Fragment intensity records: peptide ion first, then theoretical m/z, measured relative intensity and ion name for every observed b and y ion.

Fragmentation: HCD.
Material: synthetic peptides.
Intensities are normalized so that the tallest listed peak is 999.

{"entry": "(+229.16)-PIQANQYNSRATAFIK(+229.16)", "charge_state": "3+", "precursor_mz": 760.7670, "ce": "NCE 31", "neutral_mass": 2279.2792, "mz": [376.276,920.997,701.375,856.968,636.428,440.307,489.360,879.550,568.366,808.513,953.013,881.504,977.539,896.471,639.403,1044.568,753.446,787.418,821.449,700.398,736.894,618.867,561.845,764.428,1158.610,822.936,1245.642], "RelativeIntensity": [999,781,436,436,400,363,345,327,309,309,309,272,272,254,236,236,200,182,182,164,127,109,91,91,91,73,73], "annotation": ["y1","y14++","b10++","y13++","y3","b2","y2","y6","b3","y5","b15++","b6","y15++","b14++","b4","b7","b5","b12++","y12++","y10++","b11++","y9++","y8++","y11++","b8","b13++","b9"]}

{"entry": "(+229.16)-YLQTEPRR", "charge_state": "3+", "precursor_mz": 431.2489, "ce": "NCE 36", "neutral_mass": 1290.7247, "mz": [214.640,175.119,393.234,506.318,634.376,428.273,864.466,735.424,450.257,559.314,658.363,786.422,166.114,331.220,393.714,899.506,329.685], "RelativeIntensity": [999,969,649,539,310,200,170,140,120,100,60,50,30,30,30,20,10], "annotation": ["y3++","y1","b1","b2","b3","y3","b5","b4","y7++","b7++","y5","y6","y2++","y2","y6++","y7","y5++"]}

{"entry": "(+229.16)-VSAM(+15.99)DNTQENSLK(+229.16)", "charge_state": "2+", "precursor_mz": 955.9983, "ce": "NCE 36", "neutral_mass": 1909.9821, "mz": [376.276,329.239,1162.627,690.435,416.271,487.308,576.392,489.360,819.477,1277.653,749.370,1048.584,964.461,1582.758,634.343,1221.562,1535.721,863.413,1335.605,1495.726], "RelativeIntensity": [999,889,639,470,460,420,390,360,290,260,240,190,90,80,50,40,40,30,30,30], "annotation": ["y1","b1","y8","y4","b2","b3","y3","y2","y5","y9","b5","y7","b7","y12","b4","b9","b12","b6","b10","y11"]}

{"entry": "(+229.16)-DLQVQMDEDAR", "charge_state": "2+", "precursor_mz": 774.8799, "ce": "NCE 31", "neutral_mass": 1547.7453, "mz": [246.156,1303.604,1059.534,586.340,490.226,685.408,1204.563,345.197,813.467,175.119,1091.479,963.420,458.281,1188.577,864.352,361.183,944.507,1374.641,605.253,736.293], "RelativeIntensity": [999,839,370,340,310,250,250,210,210,150,150,140,120,120,110,100,100,70,40,40], "annotation": ["y2","b9","b7","b3","y4","b4","y10","b1","b5","y1","y9","y8","b2","b8","y7","y3","b6","b10","y5","y6"]}

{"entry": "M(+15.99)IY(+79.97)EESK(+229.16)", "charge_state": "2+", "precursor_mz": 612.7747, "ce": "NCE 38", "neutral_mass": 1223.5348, "mz": [463.308,964.423,592.350,721.393,376.276,261.127,504.156,633.199,539.257,1077.507], "RelativeIntensity": [999,799,669,649,460,260,240,50,40,40], "annotation": ["y2","y5","y3","y4","y1","b2","b3","b4","y6++","y6"]}

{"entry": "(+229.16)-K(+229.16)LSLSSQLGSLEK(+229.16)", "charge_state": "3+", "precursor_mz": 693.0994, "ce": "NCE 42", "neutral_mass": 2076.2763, "mz": [376.276,762.456,394.276,505.318,601.879,494.334,450.818,537.850,587.428,705.434,875.540,618.402,350.760,787.544,294.218,900.628,987.660,1074.692,686.932,700.512,658.421,1202.751,1003.599,1090.631,730.448,1177.663], "RelativeIntensity": [999,869,759,669,659,569,480,440,310,300,300,290,250,230,180,140,140,140,130,130,120,110,60,60,50,40], "annotation": ["y1","y5","b3++","y2","b7++","b5++","b4++","b6++","b1","y4","y6","y3","b2++","b3","b1++","b4","b5","b6","b9++","b2","b8++","b7","y7","y8","b10++","y9"]}

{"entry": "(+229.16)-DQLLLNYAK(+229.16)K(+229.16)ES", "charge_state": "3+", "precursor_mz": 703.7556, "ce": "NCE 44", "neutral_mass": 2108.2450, "mz": [345.197,473.256,586.340,699.424,592.350,812.508,926.551,1089.614,949.608,1020.645,649.379,705.922,759.458,510.826,1183.709,475.308,762.464,1160.651,1297.752,1410.836,819.006], "RelativeIntensity": [999,989,939,599,290,240,220,80,70,70,60,50,50,40,40,30,30,30,30,30,20], "annotation": ["b1","b2","b3","b4","y3","b5","b6","b7","y4","y5","y7++","y8++","b9++","y5++","y6","y4++","y9++","b8","y7","y8","y10++"]}

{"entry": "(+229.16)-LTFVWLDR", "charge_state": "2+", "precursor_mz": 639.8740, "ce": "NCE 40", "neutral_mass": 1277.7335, "mz": [175.119,690.439,591.370,343.254,444.302,876.518,936.494,835.446,589.309,1104.629,290.146,688.378,403.230], "RelativeIntensity": [999,529,450,250,200,140,140,90,80,80,70,70,50], "annotation": ["y1","b4","b3","b1","b2","b5","y7","y6","y4","b7","y2","y5","y3"]}